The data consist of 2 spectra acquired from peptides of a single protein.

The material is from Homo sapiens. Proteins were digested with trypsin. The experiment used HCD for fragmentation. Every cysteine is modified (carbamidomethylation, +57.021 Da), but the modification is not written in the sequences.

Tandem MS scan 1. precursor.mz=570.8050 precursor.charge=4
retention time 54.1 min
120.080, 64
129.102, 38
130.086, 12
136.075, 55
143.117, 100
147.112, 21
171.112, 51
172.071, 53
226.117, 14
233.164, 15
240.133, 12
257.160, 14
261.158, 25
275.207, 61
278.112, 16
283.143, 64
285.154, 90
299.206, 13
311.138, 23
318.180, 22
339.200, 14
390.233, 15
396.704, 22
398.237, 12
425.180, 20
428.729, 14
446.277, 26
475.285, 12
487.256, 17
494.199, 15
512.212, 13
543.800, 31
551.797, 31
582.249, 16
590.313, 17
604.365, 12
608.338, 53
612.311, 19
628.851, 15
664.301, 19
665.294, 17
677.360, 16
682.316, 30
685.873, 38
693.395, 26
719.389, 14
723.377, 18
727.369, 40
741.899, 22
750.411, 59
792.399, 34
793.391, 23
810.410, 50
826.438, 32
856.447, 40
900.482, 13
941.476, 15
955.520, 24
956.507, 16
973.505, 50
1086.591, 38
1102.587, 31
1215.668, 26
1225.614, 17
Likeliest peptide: AVFYNSVNGIIFVHDLTN(+0.98)KK
Probability correct: 99%
Not ruled out: -
Annotation: 143.12 (a2); 285.15 (internal NGI); 120.08 (immonium F); 283.14 (internal FY-CO); 275.21 (y2); 750.41 (y13²⁺); 136.08 (immonium Y); 172.07 (internal NG); 608.34 (y10²⁺); 171.11 (b2); 973.51 (y17-NH3²⁺); 856.45 (y7); 129.10 (y1-H2O); 551.80 (y9²⁺); 1102.59 (y9); 682.32 (b6); 1215.67 (y10); 693.40 (y12²⁺); 261.16 (internal IF); 955.52 (y8); 311.14 (internal FY); 741.90 (y13-NH3²⁺); 318.18 (b3); 147.11 (y1); 425.18 (internal FYN); 664.30 (b6-H2O); 665.29 (b6-NH3); 278.11 (internal YN); 233.16 (internal IF-CO); 390.23 (y3); 719.39 (y6); 428.73 (y7²⁺); 512.21 (internal FYNS); 900.48 (y16²⁺); 604.37 (y5); 398.24 (internal NGII); 130.09 (y1-NH3)

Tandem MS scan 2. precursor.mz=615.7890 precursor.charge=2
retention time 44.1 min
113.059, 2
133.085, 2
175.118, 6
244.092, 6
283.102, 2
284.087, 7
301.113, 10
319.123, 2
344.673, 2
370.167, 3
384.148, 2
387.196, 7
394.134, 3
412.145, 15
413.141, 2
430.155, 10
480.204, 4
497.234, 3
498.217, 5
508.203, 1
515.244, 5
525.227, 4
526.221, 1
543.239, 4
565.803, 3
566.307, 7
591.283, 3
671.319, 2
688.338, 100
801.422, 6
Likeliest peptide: EGNQ(+0.98)IPGFPDR
Probability correct: 95%
Not ruled out: -
Annotation: 688.34 (y6); 412.15 (b4-H2O); 301.11 (b3); 430.16 (b4); 387.20 (y3); 284.09 (b3-NH3); 175.12 (y1); 801.42 (y7); 244.09 (internal NQ(+0.98)); 515.24 (a5); 525.23 (b5-H2O); 543.24 (b5); 370.17 (y3-NH3); 591.28 (y5); 344.67 (y6²⁺); 283.10 (b3-H2O)

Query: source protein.
Rab-like protein 3 (RABL3, Q5HYI8).

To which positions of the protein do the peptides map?
AVFYNSVNGIIFVHDLTNKK (82-101), EGNQIPGFPDR (212-222).

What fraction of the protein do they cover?
13% of the protein: 31 of 236 residues.